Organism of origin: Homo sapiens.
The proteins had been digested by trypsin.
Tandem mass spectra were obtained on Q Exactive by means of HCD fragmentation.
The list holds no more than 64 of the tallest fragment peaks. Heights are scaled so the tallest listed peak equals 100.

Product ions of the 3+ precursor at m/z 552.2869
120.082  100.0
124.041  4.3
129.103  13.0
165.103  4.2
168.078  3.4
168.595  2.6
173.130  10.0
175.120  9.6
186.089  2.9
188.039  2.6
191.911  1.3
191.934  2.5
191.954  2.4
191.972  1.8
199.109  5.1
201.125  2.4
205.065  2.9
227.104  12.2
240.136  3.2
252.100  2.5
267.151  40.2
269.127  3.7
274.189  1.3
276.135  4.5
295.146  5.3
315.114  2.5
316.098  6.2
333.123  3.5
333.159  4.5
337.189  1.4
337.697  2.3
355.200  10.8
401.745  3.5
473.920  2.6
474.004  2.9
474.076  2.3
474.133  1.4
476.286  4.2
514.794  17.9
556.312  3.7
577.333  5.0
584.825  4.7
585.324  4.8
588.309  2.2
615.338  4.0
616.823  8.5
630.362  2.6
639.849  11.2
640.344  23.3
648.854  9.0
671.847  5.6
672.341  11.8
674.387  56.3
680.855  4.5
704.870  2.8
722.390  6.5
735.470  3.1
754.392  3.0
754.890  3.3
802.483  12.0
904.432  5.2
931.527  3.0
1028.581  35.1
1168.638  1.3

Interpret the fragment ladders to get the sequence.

With m/z 552.2869 and charge 3+, the precursor has a neutral mass of 1653.839 Da.

Stepping through the y ions from the C-terminus, beginning from water plus a proton (19.018):
y1 175.120: +156.102 = R
y2 274.189: +99.069 = V
y4 476.286: +202.097 = possibly A + M, or C + V, or T + T (order not shown)
y5 577.333: +101.047 = T
y6 674.387: +97.054 = P
y7 802.483: +128.096 = K
y8 931.527: +129.044 = E
y9 1028.581: +97.054 = P
What remains between the final y ion and the whole peptide (MH+)? 626.27 = a stretch of undetermined residues

What the steps support is {626.27}PEKPT{202.097}VR; they leave the rest open.

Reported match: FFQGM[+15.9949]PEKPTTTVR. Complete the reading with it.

The gap of 626.27 is FFQGM[+15.9949], calculated 626.252.
The gap of 202.097 is TT, calculated 202.095.
Whole peptide: calculated 1653.818 Da, measured 1653.839.

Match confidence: confident
Annotation:
- 120.082: imm. F
- 674.387: y6+
- 267.151: a2+
- 1028.581: y9+
- 514.794: y9++
- 227.104: PE internal
- 802.483: y7+
- 672.341: y12-NH3++
- 355.200: PEK internal
- 173.130: TV-CO internal
- 175.120: y1+
- 648.854: y12-CH4SO++
- 616.823: y11++
- 722.390: y13-CH4SO++
- 671.847: y12-H2O++
- 295.146: b2+
- 199.109: PT internal
- 577.333: y5+
- 585.324: y11-CH4SO++ iso1
- 584.825: y11-CH4SO++
- 333.159: FQG internal
- 680.855: y12++
- 276.135: FQ internal
- 476.286: y4+
- 556.312: y10-CH4SO++
- 401.745: y7++
- 333.123: QGM[+15.9949] internal
- 754.890: y13++ iso1
- 931.527: y8+
- 754.392: y13++
- 205.065: GM[+15.9949] internal
- 186.089: QG internal
- 201.125: TV internal
- 337.697: y6++
- 588.309: y10++
- 337.189: PEK-H2O internal
- 274.189: y2+
- 1168.638: y11-CH4SO+